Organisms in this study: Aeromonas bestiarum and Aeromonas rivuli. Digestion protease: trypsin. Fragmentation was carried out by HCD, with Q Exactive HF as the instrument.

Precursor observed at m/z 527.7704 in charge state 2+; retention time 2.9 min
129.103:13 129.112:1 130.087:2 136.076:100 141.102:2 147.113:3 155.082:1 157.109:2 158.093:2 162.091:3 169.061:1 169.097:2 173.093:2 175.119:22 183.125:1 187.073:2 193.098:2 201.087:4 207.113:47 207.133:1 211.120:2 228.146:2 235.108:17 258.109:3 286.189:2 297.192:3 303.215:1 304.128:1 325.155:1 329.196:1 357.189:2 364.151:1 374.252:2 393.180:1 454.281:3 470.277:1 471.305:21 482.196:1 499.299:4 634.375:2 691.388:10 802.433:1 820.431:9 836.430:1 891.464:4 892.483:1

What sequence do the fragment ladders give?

Taking the precursor at m/z 527.7704 with its charge of 2+, we get a neutral mass of 1053.526 Da.

y series, reading in from the C-terminus, initial value water plus a proton (19.018):
y1 175.119: +156.101 = R
y2 303.215: +128.096 = K
y3 374.252: +71.037 = A
y4 471.305: +97.053 = P
y5 634.375: +163.070 = Y
y6 691.388: +57.013 = G
y7 820.431: +129.043 = E
y8 891.464: +71.033 = A
Gap from the last y ion to MH+: 163.07 = Y

b series, read from the N-terminus, beginning at a proton (1.007):
b2 235.108: +234.101 = maybe A + Y, or F + S, or H + P; order not shown
b3 364.151: +129.043 = E

Answer: the peptide is YAEGYPAKR, with calculated mass 1053.524 Da.

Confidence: very strong
Ion assignments:
ion	m/z
y1	175.119
y2	303.215
y3	374.252
y4	471.305
y5	634.375
y6	691.388
y7	820.431
y8	891.464
b2	235.108
b3	364.151
y1-H2O	157.109
y1-NH3	158.093
y2-NH3	286.189
y4-NH3	454.281
a2	207.113
internal PA-CO	141.102
internal EG-H2O	169.061
internal PA	169.097
internal AE-CO	173.093
internal EG	187.073
internal AE	201.087
internal AEG	258.109
internal PAK	297.192
immonium R	129.112
immonium Y	136.076